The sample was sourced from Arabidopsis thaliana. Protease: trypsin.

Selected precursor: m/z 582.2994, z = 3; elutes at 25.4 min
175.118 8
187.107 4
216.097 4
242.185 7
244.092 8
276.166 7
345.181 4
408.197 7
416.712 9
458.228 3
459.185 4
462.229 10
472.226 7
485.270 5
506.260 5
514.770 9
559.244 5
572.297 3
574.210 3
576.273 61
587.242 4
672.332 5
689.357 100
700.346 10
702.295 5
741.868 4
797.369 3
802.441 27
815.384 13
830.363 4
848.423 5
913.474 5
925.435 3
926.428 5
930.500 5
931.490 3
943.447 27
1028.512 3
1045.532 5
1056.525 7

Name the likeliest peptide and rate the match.
LKDGASQDQILNE[Carbamidomethyl]TR - 90%

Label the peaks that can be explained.
| m/z | ion |
|---|---|
| 689.357 | y5 |
| 576.273 | y4 |
| 943.447 | b9 |
| 802.441 | y6 |
| 815.384 | b8 |
| 462.229 | y3 |
| 244.092 | int. QD |
| 175.118 | y1 |
| 276.166 | y2 |
| 408.197 | b8^2 |
| 472.226 | b9^2 |
| 1056.525 | b10 |
| 242.185 | b2 |
| 559.244 | y4-17 |
| 930.500 | y7 |
| 485.270 | b5 |
| 672.332 | y5-17 |
| 913.474 | y7-17 |
| 1045.532 | y8 |
| 926.428 | b9-17 |
| 345.181 | y5^2 |
| 216.097 | int. SQ |
| 459.185 | int. SQDQ |
| 925.435 | b9-18 |
| 572.297 | b6 |
| 797.369 | b8-18 |

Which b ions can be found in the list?
b2, b5, b6, b8, b9 and b10.

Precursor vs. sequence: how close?
Computed m/z 582.2990, giving +0.7 ppm error.